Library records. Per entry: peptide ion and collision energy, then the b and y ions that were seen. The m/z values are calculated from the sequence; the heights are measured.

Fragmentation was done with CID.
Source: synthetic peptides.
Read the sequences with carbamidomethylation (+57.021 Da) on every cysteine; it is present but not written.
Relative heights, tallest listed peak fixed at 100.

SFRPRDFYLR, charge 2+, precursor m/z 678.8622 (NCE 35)
598.335; 100 <y4> / 759.390; 44 <b6> / 713.362; 38 <y5> /
635.346; 37 <y9 2+> / 644.363; 37 <b5> / 391.209; 20 <b3> /
1182.605; 15 <b9> / 380.198; 14 <b6 2+> / 591.806; 13 <b9 2+> /
966.516; 12 <y7> / 906.458; 8 <b7> / 561.812; 6 <y8 2+> /
288.203; 5 <y2> / 488.262; 5 <b4> / 235.108; 4 <b2> /
451.266; 4 <y3> / 435.235; 3 <y6 2+> / 357.184; 2 <y5 2+> /
1122.617; 1 <y8> / 1069.521; 1 <b8>

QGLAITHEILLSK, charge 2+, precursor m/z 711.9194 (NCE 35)
940.546; 100 <y8> / 1276.726; 42 <b12> / 1124.667; 37 <y10> /
839.499; 37 <y7> / 1053.630; 29 <y9> / 619.379; 26 <y11 2+> /
1189.694; 22 <b11> / 647.890; 21 <y12 2+> / 460.313; 21 <y4> /
573.397; 20 <y5> / 234.145; 19 <y2> / 850.442; 18 <b8> /
347.229; 15 <y3> / 299.171; 14 <b3> / 1076.610; 13 <b10> /
562.837; 12 <y10 2+> / 584.340; 12 <b6> / 963.526; 10 <b9> /
370.208; 10 <b4> / 483.293; 10 <b5> / 595.351; 8 <b11 2+> /
527.319; 7 <y9 2+> / 721.399; 7 <b7> / 470.777; 5 <y8 2+> /
1294.773; 5 <y12> / 482.267; 4 <b9 2+> / 1237.751; 2 <y11> /
420.253; 2 <y7 2+>

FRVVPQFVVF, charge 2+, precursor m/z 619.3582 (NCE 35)
536.819; 100 <b9 2+> / 487.285; 47 <b8 2+> / 973.562; 22 <b8> /
502.314; 15 <b4> / 736.403; 13 <y6> / 265.155; 8 <y2> /
437.750; 7 <b7 2+> / 874.493; 4 <b7> / 1072.630; 3 <b9> /
727.425; 2 <b6> / 511.292; 1 <y4> / 364.216; 1 <b6 2+> /
364.223; 1 <y3> / 304.177; 1 <b2> / 403.245; 1 <b3> /
934.540; 1 <y8> / 835.471; 1 <y7> / 599.366; 1 <b5> /
639.350; 1 <y5> / 545.824; 1 <y9 2+> / 1090.641; 1 <y9>

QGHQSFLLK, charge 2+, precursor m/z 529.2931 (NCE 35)
520.349; 100 <y4> / 436.753; 16 <y7 2+> / 465.264; 9 <y8 2+> /
911.473; 2 <b8> / 735.440; 2 <y6> / 607.381; 2 <y5> /
373.281; 1 <y3> / 872.499; 1 <y7> / 260.197; 1 <y2> /
451.205; 1 <b4> / 798.389; 1 <b7> / 323.146; 1 <b3> /
685.305; 1 <b6> / 186.087; 1 <b2> / 368.224; 1 <y6 2+> /
538.237; 1 <b5> / 929.520; 1 <y8> / 343.156; 1 <b6 2+> /
226.106; 1 <b4 2+> / 304.194; 1 <y5 2+>

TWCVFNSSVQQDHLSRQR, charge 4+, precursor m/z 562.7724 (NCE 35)
851.424; 100 <y14 2+> / 851.886; 100 <b14 2+> / 288.134; 64 <b2> /
649.304; 60 <b16 3+> / 777.890; 60 <y13 2+> / 720.869; 58 <y12 2+> /
677.353; 53 <y11 2+> / 584.302; 51 <y9 2+> / 633.837; 44 <y10 2+> /
600.975; 28 <y15 3+> / 547.233; 25 <b4> / 448.165; 17 <b3> /
520.273; 16 <y8 2+> / 518.929; 16 <y13 3+> / 480.915; 14 <y12 3+> /
716.345; 12 <y17 3+> / 456.244; 12 <y7 2+> / 451.904; 11 <y11 3+> /
398.730; 10 <y6 2+> / 694.302; 7 <b5> / 546.311; 5 <y4> /
808.345; 4 <b6> / 389.871; 3 <y9 3+> / 795.344; 3 <b13 2+> /
567.952; 3 <y14 3+> / 900.959; 3 <y15 2+> / 796.454; 2 <y6> /
347.185; 2 <y8 3+> / 895.377; 2 <b7> / 895.402; 2 <b15 2+> /
330.201; 2 <y5 2+> / 459.279; 2 <y3> / 273.659; 2 <y4 2+> /
982.409; 1 <b8> / 304.498; 1 <y7 3+> / 175.119; 1 <y1> /
303.178; 1 <y2> / 980.974; 1 <y16 2+> / 220.470; 1 <y5 3+> /
266.156; 1 <y6 3+> / 230.143; 1 <y3 2+> / 1081.477; 1 <b9> /
973.452; 1 <b16 2+> / 1039.539; 1 <y8> / 1037.482; 1 <b17 2+> /
1266.666; 1 <y10> / 1209.536; 1 <b10>

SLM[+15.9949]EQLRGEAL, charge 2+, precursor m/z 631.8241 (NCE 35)
566.277; 100 <b10 2+> / 1060.509; 26 <b9> / 531.766; 23 <y9 2+> /
874.445; 20 <b7> / 545.304; 19 <y5> / 530.758; 17 <b9 2+> /
658.388; 10 <y6> / 915.489; 10 <y8> / 718.344; 10 <b6> /
466.237; 9 <b8 2+> / 203.139; 8 <y2> / 786.447; 6 <y7> /
605.260; 6 <b5> / 1062.525; 5 <y9> / 588.308; 4 <y10 2+> /
389.203; 4 <y4> / 1131.546; 3 <b10> / 931.467; 3 <b8> /
477.201; 2 <b4> / 348.159; 2 <b3> / 437.726; 2 <b7 2+> /
201.123; 1 <b2> / 273.156; 1 <y5 2+> / 332.182; 1 <y3>

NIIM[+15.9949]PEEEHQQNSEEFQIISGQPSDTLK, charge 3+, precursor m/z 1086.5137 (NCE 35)
1045.552; 100 <y10> / 932.468; 99 <y9> / 845.436; 80 <y8> /
660.356; 78 <y6> / 1106.994; 70 <b18 2+> / 1208.075; 52 <y21 2+> /
846.428; 41 <y15 2+> / 1158.636; 32 <y11> / 1207.052; 20 <b20 2+> /
1459.161; 19 <y25 2+> / 1286.695; 15 <y12> / 788.415; 15 <y7> /
1235.563; 13 <b21 2+> / 1010.995; 11 <y18 2+> / 972.434; 10 <b8> /
488.254; 9 <b4> / 1075.024; 8 <y19 2+> / 1433.763; 7 <y13> /
848.368; 7 <b14 2+> / 912.889; 6 <b15 2+> / 946.965; 5 <y17 2+> /
341.218; 5 <b3> / 1365.610; 5 <b11> / 1479.653; 5 <b12> /
714.349; 4 <b6> / 1695.728; 4 <b14> / 1237.552; 4 <b10> /
843.392; 4 <b7> / 1449.148; 4 <b25 2+> / 1143.553; 3 <y20 2+> /
1691.849; 3 <y15> / 1348.119; 3 <b23 2+> / 361.245; 3 <y3> /
563.304; 3 <y5> / 476.271; 3 <y4> / 717.385; 3 <y13 2+> /
783.846; 3 <b13 2+> / 1109.493; 3 <b9> / 523.280; 3 <y10 2+> /
1337.117; 3 <y23 2+> / 585.307; 3 <b5> / 889.944; 3 <y16 2+> /
619.280; 3 <b10 2+> / 683.309; 2 <b11 2+> / 1566.685; 2 <b13> /
1971.839; 2 <b16> / 1562.806; 2 <y14> / 1572.245; 2 <y27 2+> /
555.250; 2 <b9 2+> / 740.330; 2 <b12 2+> / 1824.771; 2 <b15> /
1778.881; 1 <y16> / 330.682; 1 <y6 2+> / 1892.924; 1 <y17>

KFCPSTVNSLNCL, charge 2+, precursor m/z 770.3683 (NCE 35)
704.821; 100 <b12 2+> / 820.402; 88 <b7> / 1134.561; 59 <b10> /
720.334; 58 <y6> / 1104.535; 56 <y10> / 1248.604; 40 <b11> /
721.334; 35 <b6> / 436.201; 33 <b3> / 934.445; 29 <b8> /
406.175; 23 <y3> / 292.133; 18 <y2> / 819.403; 16 <y7> /
1021.477; 15 <b9> / 606.292; 14 <y5> / 1264.566; 9 <y11> /
620.286; 9 <b5> / 920.451; 9 <y8> / 519.260; 6 <y4> /
624.806; 6 <b11 2+> / 276.171; 4 <b2> / 1007.483; 2 <y9> /
567.784; 2 <b10 2+> / 511.242; 1 <b9 2+> / 533.254; 1 <b4> /
1411.634; 1 <y12> / 1408.635; 1 <b12> / 467.726; 1 <b8 2+> /
361.171; 1 <b6 2+>

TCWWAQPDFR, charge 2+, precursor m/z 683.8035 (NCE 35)
534.267; 100 <y4> / 833.340; 50 <b6> / 1105.521; 44 <y8> /
733.363; 36 <y6> / 919.442; 33 <y7> / 662.326; 33 <y5> /
634.244; 17 <b4> / 705.281; 17 <b5> / 448.165; 15 <b3> /
322.187; 14 <y2> / 262.086; 12 <b2> / 553.264; 7 <y8 2+> /
1045.420; 5 <b8> / 1192.488; 4 <b9> / 633.280; 2 <y9 2+> /
437.214; 2 <y3> / 930.393; 1 <b7> / 1265.552; 1 <y9>

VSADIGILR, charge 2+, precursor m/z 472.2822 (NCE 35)
458.309; 100 <y4> / 757.457; 84 <y7> / 686.420; 28 <y6> /
571.393; 25 <y5> / 844.489; 24 <y8> / 187.108; 23 <b2> /
486.256; 22 <b5> / 373.172; 19 <b4> / 288.203; 19 <y2> /
401.287; 10 <y3> / 656.361; 8 <b7> / 422.748; 7 <y8 2+> /
543.277; 6 <b6> / 175.119; 5 <y1> / 769.445; 5 <b8> /
379.232; 4 <y7 2+> / 258.145; 2 <b3> / 286.200; 1 <y5 2+> /
229.658; 1 <y4 2+>

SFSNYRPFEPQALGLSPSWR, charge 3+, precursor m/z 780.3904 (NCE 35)
854.428; 100 <b15 2+> / 802.421; 98 <y7> / 897.944; 96 <b16 2+> /
712.833; 68 <b12 2+> / 632.315; 60 <y5> / 545.283; 55 <y4> /
606.330; 30 <y11 2+> / 1128.511; 27 <b9> / 769.375; 27 <b13 2+> /
797.886; 26 <b14 2+> / 745.399; 26 <y6> / 915.505; 21 <y8> /
1053.032; 20 <y18 2+> / 755.347; 16 <b6> / 986.542; 10 <y9> /
677.315; 10 <b11 2+> / 946.471; 6 <b17 2+> / 792.912; 6 <y14 2+> /
564.759; 6 <b9 2+> / 1009.516; 5 <y17 2+> / 952.494; 4 <y16 2+> /
999.468; 4 <b8> / 870.963; 4 <y15 2+> / 1211.653; 3 <y11> /
599.246; 3 <b5> / 613.285; 3 <b10 2+> / 458.256; 3 <y8 2+> /
744.386; 3 <y13 2+> / 1083.026; 2 <b19 2+> / 670.852; 2 <y12 2+> /
1424.659; 2 <b12> / 448.230; 2 <y3> / 1114.600; 1 <y10> /
1353.622; 1 <b11> / 493.775; 1 <y9 2+> / 500.238; 1 <b8 2+> /
852.400; 1 <b7> / 373.203; 1 <y6 2+> / 235.108; 1 <b2> /
436.183; 1 <b4> / 361.198; 1 <y2> / 322.140; 1 <b3> /
1537.743; 1 <b13> / 1126.566; 1 <y19 2+> / 273.145; 1 <y4 2+> /
1225.564; 1 <b10> / 1594.765; 1 <b14> / 378.177; 1 <b6 2+> /
1340.696; 1 <y12> / 1794.881; 1 <b16> / 1707.849; 1 <b15>

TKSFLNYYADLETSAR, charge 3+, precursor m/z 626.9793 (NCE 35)
563.278; 100 <y5> / 434.236; 82 <y4> / 602.288; 47 <b10 2+> /
658.830; 39 <b11 2+> / 791.389; 39 <y7> / 862.427; 35 <y8> /
333.188; 25 <y3> / 676.362; 24 <y6> / 773.875; 23 <b13 2+> /
854.441; 17 <b7> / 1203.568; 14 <b10> / 577.334; 13 <b5> /
509.256; 13 <b8 2+> / 513.249; 13 <y9 2+> / 691.377; 12 <b6> /
1088.541; 12 <b9> / 594.780; 11 <y10 2+> / 817.391; 11 <b14 2+> /
1025.490; 10 <y9> / 1017.504; 9 <b8> / 427.724; 7 <b7 2+> /
338.685; 7 <y6 2+> / 246.156; 7 <y2> / 396.198; 6 <y7 2+> /
431.717; 4 <y8 2+> / 651.802; 4 <y11 2+> / 825.394; 4 <y14 2+> /
230.150; 4 <b2> / 708.344; 4 <y12 2+> / 464.250; 4 <b4> /
1188.553; 3 <y10> / 889.441; 2 <y15 2+> / 1316.652; 2 <b11> /
781.878; 2 <y13 2+> / 282.143; 1 <y5 2+> / 317.182; 1 <b3> /
1445.695; 1 <b12> / 217.622; 1 <y4 2+> / 175.119; 1 <y1>

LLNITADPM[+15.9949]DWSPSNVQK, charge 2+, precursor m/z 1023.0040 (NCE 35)
1304.594; 100 <y11> / 672.367; 55 <y6> / 1419.621; 49 <y12> /
759.400; 49 <y7> / 741.414; 27 <b7> / 1373.641; 26 <b12> /
1286.609; 26 <b11> / 1591.706; 24 <y14> / 1490.658; 23 <y13> /
945.479; 17 <y8> / 909.920; 11 <y16 2+> / 1060.506; 7 <y9> /
626.387; 7 <b6> / 341.218; 7 <b3> / 1100.529; 6 <b10> /
1770.837; 6 <b16> / 555.350; 6 <b5> / 454.302; 5 <b4> /
852.898; 5 <y15 2+> / 1898.895; 3 <b17> / 985.502; 3 <b9> /
796.357; 3 <y14 2+> / 1704.790; 2 <y15> / 488.283; 2 <y4> /
1671.768; 2 <b15> / 374.240; 2 <y3> / 575.315; 2 <y5> /
652.801; 2 <y11 2+> / 1207.541; 2 <y10> / 1557.725; 2 <b14> /
966.462; 1 <y17 2+> / 710.314; 1 <y12 2+> / 1818.833; 1 <y16> /
1470.693; 1 <b13> / 745.833; 1 <y13 2+> / 838.467; 1 <b8> /
604.274; 1 <y10 2+>